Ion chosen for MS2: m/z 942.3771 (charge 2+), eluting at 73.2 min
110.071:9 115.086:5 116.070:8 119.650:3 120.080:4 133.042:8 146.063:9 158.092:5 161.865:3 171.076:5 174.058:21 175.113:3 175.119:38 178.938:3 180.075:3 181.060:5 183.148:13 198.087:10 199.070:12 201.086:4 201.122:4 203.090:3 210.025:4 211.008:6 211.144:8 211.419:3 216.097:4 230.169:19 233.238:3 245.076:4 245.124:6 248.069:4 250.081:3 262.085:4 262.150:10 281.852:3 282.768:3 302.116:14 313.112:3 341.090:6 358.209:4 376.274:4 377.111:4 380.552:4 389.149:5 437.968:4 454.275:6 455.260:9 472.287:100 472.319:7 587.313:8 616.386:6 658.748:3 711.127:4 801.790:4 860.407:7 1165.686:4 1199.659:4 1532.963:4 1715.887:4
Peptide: [Acetyl]-MQSC[Carbamidomethyl]ESSGDSADDPLSR
Confidence: near certain, 99%
Formula: C71H114N22O34S2; Calculated monoisotopic mass: 1882.7309 Da; Precursor mass error: +4.6 ppm; Intensity explained: 62%; Species: Homo sapiens; Measured neutral mass: 1882.740 Da; Order not shown by the fragments: C4-D9, S10-D12, P14-L15
Identified fragments: 133.042 imm C(cam) | 146.063 a1 | 158.092 y1-NH3 | 174.058 b1 | 175.119 y1 | 183.148 int. PL-CO | 198.087 int. QS-H2O | 201.122 int. LS | 211.144 int. PL | 216.097 int. QS | 245.124 y2-NH3 | 248.069 int. SC[Carbamidomethyl] | 262.150 y2 | 302.116 b2 | 358.209 y3-NH3 | 377.111 int. SC[Carbamidomethyl]E | 389.149 b3 | 454.275 y4-H2O | 455.260 y4-NH3 | 472.287 y4 | 587.313 y5 | 860.407 y8

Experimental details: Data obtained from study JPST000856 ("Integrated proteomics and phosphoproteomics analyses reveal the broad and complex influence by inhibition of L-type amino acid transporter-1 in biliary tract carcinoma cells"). Organism of origin: Homo sapiens. Experimental condition: strain: KKU-100; material: biliary tract cancer cells; extract: whole proteome. Proteins were subjected to digestion with trypsin. Instrument | Q Exactive.